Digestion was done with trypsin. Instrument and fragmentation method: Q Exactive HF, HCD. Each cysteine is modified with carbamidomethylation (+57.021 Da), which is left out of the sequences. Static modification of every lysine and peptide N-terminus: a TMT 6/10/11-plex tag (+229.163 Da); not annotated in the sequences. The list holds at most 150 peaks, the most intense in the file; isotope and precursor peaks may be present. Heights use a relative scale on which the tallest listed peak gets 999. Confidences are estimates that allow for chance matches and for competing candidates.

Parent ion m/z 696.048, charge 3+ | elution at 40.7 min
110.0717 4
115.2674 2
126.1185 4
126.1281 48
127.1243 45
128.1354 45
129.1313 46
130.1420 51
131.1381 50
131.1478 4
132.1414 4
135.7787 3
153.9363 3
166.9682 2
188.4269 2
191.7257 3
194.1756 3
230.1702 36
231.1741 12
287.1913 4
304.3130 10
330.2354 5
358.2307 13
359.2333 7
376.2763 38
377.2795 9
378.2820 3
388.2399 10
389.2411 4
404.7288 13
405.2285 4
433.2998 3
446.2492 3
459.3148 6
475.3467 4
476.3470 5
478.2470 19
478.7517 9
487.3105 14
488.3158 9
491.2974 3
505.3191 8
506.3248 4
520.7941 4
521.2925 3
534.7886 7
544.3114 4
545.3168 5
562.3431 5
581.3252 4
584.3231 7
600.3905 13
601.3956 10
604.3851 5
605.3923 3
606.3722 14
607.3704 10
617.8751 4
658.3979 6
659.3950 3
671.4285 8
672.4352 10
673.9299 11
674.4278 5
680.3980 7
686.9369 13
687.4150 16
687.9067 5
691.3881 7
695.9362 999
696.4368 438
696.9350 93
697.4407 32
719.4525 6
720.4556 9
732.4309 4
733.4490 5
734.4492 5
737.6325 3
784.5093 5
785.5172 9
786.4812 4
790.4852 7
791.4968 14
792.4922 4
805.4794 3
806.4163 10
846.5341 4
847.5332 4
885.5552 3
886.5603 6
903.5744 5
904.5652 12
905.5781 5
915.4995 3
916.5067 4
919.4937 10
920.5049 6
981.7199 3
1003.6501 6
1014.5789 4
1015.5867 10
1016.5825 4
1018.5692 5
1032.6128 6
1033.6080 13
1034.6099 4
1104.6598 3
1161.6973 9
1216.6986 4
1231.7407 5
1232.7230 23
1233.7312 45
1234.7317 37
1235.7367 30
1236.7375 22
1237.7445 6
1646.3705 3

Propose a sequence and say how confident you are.
VDHVQM(ox)IVLDEADK
Probability: 0.99

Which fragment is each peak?
130.14 is reporter, 131.14 is reporter, 126.13 is reporter, 129.13 is reporter, 127.12 is reporter, 128.14 is reporter, 376.28 is y1, 230.17 is cleaved tag, 478.25 is b6++, 404.73 is b5++, 231.17 is cleaved tag iso1, 919.49 is y6, 806.42 is y5, 478.75 is b6++ iso1, 377.28 is y1 iso1, 680.40 is b4, 584.32 is b8++, 534.79 is b7++, 691.39 is y4, 920.50 is y6 iso1, 562.34 is y3, 545.32 is y3-NH3, 1018.57 is y7, 581.33 is b3, 131.15 is reporter, 126.12 is reporter, 132.14 is reporter iso1, 405.23 is b5++ iso1, 110.07 is imm(H), 378.28 is y1 iso2, 491.30 is y2

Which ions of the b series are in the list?
b3, b4, b5, b6, b7 and b8.

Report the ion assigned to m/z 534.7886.
The identity of the m/z 534.7886 peak is b7++: the first 7 residues (VDHVQMI), charge 2+.

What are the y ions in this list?
y1, y2, y3, y4, y5, y6 and y7.